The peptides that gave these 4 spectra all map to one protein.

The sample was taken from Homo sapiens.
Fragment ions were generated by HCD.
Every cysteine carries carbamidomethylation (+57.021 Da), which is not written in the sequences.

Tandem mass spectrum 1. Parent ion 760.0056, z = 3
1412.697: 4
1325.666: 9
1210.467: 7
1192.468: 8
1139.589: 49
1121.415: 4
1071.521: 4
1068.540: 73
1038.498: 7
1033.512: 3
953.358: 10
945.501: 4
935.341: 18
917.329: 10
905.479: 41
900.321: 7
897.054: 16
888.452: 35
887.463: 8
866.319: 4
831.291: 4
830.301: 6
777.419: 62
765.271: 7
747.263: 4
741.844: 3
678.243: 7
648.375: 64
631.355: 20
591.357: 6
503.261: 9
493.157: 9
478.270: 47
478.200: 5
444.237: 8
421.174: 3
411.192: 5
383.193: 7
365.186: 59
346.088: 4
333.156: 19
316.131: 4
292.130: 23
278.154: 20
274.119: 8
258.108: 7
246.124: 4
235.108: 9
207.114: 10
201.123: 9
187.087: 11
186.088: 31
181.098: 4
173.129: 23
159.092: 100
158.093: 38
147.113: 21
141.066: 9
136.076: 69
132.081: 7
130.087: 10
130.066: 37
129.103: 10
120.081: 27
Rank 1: NAFDDDSTSWAYQEGILSMK
Match probability: 99%
Ions assigned:
- 120.081: imm. F
- 129.103: y1-H2O
- 130.087: y1-NH3
- 136.076: imm. Y
- 147.113: y1
- 158.093: a2
- 159.092: imm. W
- 173.129: internal-LS-CO
- 186.088: b2
- 201.123: internal-LS
- 207.114: internal-AY-CO
- 235.108: internal-AY
- 246.124: internal-SW-CO
- 258.108: internal-QE
- 274.119: internal-SW
- 278.154: y2
- 292.130: internal-YQ
- 316.131: b3-NH3
- 333.156: b3
- 346.088: internal-DDD
- 365.186: y3
- 421.174: internal-YQE
- 444.237: y8-H2O++
- 478.270: y4
- 493.157: internal-FDDD
- 591.357: y5
- 631.355: y6-NH3
- 648.375: y6
- 678.243: b6
- 747.263: b7-H2O
- 765.271: b7
- 777.419: y7
- 866.319: b8
- 887.463: y8-H2O
- 888.452: y8-NH3
- 905.479: y8
- 935.341: b9-H2O
- 953.358: b9
- 1068.540: y9
- 1121.415: b10-H2O
- 1139.589: y10
- 1192.468: b11-H2O
- 1210.467: b11
- 1325.666: y11
- 1412.697: y12

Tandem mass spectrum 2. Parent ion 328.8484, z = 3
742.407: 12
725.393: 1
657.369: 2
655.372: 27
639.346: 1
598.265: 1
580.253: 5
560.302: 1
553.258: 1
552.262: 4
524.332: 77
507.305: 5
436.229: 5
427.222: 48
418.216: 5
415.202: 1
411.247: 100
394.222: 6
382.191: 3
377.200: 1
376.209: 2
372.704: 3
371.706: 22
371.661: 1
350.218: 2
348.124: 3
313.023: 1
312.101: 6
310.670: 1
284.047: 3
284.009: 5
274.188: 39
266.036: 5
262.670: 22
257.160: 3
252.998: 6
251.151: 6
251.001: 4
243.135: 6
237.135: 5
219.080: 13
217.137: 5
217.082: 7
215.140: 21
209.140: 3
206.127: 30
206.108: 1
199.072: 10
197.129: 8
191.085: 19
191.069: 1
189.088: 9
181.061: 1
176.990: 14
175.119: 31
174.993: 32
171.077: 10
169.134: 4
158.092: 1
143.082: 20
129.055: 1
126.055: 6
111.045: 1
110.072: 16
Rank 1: IESMLHVR
Match probability: 99%
Ions assigned:
- 110.072: imm. H
- 158.092: y1-NH3
- 175.119: y1
- 189.088: internal-ES-CO
- 191.085: internal-SM-CO
- 199.072: internal-ES-H2O
- 206.127: y3++
- 209.140: internal-HV-CO
- 215.140: a2
- 217.082: internal-ES
- 219.080: internal-SM
- 237.135: internal-HV
- 243.135: b2
- 251.151: internal-LH
- 257.160: y2-NH3
- 262.670: y4++
- 274.188: y2
- 348.124: internal-ESM
- 350.218: internal-LHV
- 371.706: y6++
- 382.191: internal-MLH
- 394.222: y3-NH3
- 411.247: y3
- 427.222: y7-H2O++
- 436.229: y7++
- 507.305: y4-NH3
- 524.332: y4
- 655.372: y5
- 742.407: y6

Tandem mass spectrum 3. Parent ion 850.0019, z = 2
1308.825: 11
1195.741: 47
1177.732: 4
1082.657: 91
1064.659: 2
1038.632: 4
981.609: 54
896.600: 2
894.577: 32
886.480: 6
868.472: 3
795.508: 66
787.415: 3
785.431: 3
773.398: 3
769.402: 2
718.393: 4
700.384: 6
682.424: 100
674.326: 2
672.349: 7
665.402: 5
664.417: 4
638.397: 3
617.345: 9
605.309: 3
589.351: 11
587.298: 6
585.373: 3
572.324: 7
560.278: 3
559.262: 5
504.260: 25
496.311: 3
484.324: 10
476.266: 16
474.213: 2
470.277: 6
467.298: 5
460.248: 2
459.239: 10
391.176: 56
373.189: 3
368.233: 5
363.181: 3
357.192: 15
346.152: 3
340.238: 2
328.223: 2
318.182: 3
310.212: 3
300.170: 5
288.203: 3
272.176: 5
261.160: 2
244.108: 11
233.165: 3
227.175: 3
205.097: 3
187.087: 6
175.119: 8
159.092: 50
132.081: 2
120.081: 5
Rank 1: FGWLLTSVLPTPVLR
Match probability: 99%
Ions assigned:
- 120.081: imm. F
- 159.092: imm. W
- 175.119: y1
- 187.087: b2-H2O
- 205.097: b2
- 227.175: internal-LL
- 244.108: internal-GW
- 272.176: internal-WL-CO
- 288.203: y2
- 300.170: internal-WL
- 310.212: internal-VLP
- 328.223: internal-LLT
- 357.192: internal-GWL
- 363.181: a3
- 391.176: b3
- 467.298: y4-NH3
- 470.277: internal-GWLL
- 476.266: a4
- 484.324: y4
- 504.260: b4
- 585.373: y5
- 589.351: a5
- 617.345: b5
- 664.417: y6-H2O
- 665.402: y6-NH3
- 682.424: y6
- 700.384: b6-H2O
- 718.393: b6
- 787.415: b7-H2O
- 795.508: y7
- 886.480: b8-H2O
- 894.577: y8
- 981.609: y9
- 1082.657: y10
- 1177.732: y11-H2O
- 1195.741: y11
- 1308.825: y12

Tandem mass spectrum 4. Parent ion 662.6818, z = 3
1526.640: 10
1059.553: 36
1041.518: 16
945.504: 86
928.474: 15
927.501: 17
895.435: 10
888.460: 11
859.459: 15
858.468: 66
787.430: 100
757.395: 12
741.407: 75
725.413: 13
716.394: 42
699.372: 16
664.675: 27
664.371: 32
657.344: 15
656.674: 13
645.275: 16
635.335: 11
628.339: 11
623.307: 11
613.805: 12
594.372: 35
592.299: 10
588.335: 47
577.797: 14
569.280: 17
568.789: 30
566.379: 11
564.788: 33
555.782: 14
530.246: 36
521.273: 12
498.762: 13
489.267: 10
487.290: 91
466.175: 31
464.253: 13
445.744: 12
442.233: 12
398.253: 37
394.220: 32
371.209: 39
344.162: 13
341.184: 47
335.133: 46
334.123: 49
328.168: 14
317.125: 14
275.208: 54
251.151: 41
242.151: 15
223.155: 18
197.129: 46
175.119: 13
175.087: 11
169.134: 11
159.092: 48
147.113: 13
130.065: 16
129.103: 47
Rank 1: LQRPVM(ox)WNSAAQTPDKK
Match probability: 99%
Ions assigned:
- 129.103: y1-H2O
- 147.113: y1
- 159.092: imm. W
- 169.134: internal-PV-CO
- 197.129: internal-PV
- 242.151: b2
- 275.208: y2
- 334.123: internal-M(ox)W
- 341.184: internal-PDK
- 344.162: internal-PVM(ox)
- 371.209: b6++
- 394.220: y7++
- 398.253: b3
- 442.233: internal-TPDK
- 464.253: b7++
- 487.290: y4
- 521.273: b8++
- 530.246: internal-PVM(ox)W
- 555.782: b9-H2O++
- 564.788: b9++
- 566.379: a5
- 588.335: y5
- 594.372: b5
- 623.307: y11++
- 656.674: precursor-H2O+++
- 699.372: y6-NH3
- 716.394: y6
- 741.407: b6
- 787.430: y7
- 858.468: y8
- 927.501: b7
- 928.474: y9-NH3
- 945.504: y9
- 1041.518: b8
- 1059.553: y10

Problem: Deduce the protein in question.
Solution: Raftlin-2 (RFTN2, Q52LD8).

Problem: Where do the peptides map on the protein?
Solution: IESMLHVR (180-187), NAFDDDSTSWAYQEGILSMK (250-269), FGWLLTSVLPTPVLR (368-382), LQRPVMWNSAAQTPDKK (397-413).

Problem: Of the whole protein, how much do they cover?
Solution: 60 out of 501 residues (12%).